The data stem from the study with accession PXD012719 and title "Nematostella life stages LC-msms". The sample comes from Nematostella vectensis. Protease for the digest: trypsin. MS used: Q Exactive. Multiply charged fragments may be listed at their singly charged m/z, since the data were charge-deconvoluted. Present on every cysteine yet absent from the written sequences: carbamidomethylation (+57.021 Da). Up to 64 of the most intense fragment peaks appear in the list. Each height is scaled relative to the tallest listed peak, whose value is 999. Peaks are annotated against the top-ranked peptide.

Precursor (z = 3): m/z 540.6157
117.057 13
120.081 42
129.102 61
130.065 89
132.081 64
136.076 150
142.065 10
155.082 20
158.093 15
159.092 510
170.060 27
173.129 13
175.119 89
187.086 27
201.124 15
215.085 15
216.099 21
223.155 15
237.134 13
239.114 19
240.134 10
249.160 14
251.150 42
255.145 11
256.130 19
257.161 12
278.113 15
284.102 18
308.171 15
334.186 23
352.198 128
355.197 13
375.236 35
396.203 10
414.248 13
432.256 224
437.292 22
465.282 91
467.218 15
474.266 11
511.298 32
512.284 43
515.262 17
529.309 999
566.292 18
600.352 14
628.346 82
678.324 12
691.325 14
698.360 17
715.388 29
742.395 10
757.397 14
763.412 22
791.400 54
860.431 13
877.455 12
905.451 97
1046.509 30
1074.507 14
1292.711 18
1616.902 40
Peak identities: 175.119 y1+; 375.236 y3+; 432.256 y4+; 529.309 y5+; 715.388 y6+; 352.198 b3+; 465.282 b4+; 628.346 b5+; 905.451 b7+; 158.093 y1-NH3+; 257.161 y2-NH3+; 414.248 y4-H2O+; 511.298 y5-H2O+; 512.284 y5-NH3+; 698.360 y6-NH3+; 334.186 b3-H2O+; 1074.507 b8-NH3+; 600.352 a5+; 877.455 a7+; 155.082 internal-PG; 173.129 internal-TV-CO; 201.124 internal-TV; 223.155 internal-HL-CO; 239.114 internal-TH; 251.150 internal-HL; 256.130 internal-PGT; 278.113 internal-YN; 355.197 internal-PGTV; 515.262 internal-THLY; 136.076 imm(Y); 159.092 imm(W)
Putative peptide: LTHLYYNWPGTVR (99%)
Elemental formula: C77H110N20O19 | Backbone bonds with an ion: 8 of 12 | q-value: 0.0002 | Residues whose order the peaks leave open: L1-H3, Y6-N7, T11-V12